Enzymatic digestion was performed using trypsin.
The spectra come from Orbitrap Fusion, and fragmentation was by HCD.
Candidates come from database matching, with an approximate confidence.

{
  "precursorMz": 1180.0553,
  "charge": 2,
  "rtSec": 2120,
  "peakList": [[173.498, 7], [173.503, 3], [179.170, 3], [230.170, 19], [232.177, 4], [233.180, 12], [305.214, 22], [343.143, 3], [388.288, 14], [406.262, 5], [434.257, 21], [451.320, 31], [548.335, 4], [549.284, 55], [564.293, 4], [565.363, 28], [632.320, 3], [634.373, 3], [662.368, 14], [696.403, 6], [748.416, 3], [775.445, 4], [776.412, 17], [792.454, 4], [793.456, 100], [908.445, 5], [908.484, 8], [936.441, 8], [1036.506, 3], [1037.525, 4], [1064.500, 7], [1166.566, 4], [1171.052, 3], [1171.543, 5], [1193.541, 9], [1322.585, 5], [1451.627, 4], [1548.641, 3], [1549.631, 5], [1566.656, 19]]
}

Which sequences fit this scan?
(+304.21)-EDLNC(+57.02)QEEEDPMNK(+304.21) (firm)

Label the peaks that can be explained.
305.214: tag ion, 343.143: internal PMN, 406.262: a1, 434.257: b1, 451.320: y1, 548.335: y2-NH3, 549.284: b2, 565.363: y2, 634.373: a3, 662.368: b3, 696.403: y3, 748.416: a4, 775.445: y4-H2O, 776.412: b4, 793.456: y4, 908.445: a5, 908.484: y5, 936.441: b5, 1036.506: a6, 1037.525: y6, 1064.500: b6, 1166.566: y7, 1171.052: prec-H2O 2+, 1171.543: prec-NH3 2+, 1193.541: b7, 1322.585: b8, 1451.627: b9, 1548.641: b10-H2O, 1549.631: b10-NH3, 1566.656: b10

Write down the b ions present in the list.
b1, b2, b3, b4, b5, b6, b7, b8, b9 and b10.

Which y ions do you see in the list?
y1, y2, y3, y4, y5, y6 and y7.